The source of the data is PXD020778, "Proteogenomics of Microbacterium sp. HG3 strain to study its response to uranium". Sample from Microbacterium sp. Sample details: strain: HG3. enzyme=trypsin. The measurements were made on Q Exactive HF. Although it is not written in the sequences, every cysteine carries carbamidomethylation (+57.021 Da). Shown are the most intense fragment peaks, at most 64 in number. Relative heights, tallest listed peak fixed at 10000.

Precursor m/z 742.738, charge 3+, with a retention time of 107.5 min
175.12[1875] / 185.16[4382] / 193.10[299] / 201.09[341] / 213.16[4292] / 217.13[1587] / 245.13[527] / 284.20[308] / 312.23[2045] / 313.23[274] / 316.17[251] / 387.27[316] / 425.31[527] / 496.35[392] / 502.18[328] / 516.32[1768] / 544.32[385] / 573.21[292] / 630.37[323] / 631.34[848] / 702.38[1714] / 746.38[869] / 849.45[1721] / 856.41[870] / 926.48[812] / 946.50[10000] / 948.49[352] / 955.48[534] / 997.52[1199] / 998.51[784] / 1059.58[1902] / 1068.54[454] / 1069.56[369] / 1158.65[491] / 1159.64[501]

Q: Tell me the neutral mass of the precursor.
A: Taking the proton mass 1.00728 off the m/z and then multiplying by 3 gives 2225.192 Da.

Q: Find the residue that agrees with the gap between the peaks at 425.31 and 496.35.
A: The gap amounts to 71.04; the matching residue is alanine (A) at residue mass 71.04.

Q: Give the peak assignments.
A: y1 175.12, y3 387.27, y4 516.32, y5 631.34, y6 702.38, y7 849.45, y8 946.50, y9 1059.58, y10 1158.65, b2 213.16, b3 312.23, b4 425.31, b5 496.35, b9 926.48, b10 997.52, b11 1068.54, y19-H2O++ 998.51, a2 185.16, int AE 201.09, int PF-CO 217.13, int PF 245.13, int VIA 284.20, int PFA 316.17, y10 isotope 1159.64

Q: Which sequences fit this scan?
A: VIVIAEEGDAAVLPFADEVIR
Est. probability: 0.99

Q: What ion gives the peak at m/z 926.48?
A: At m/z 926.48 the ion is b9, which denotes the first 9 residues (VIVIAEEGD), charge 1+.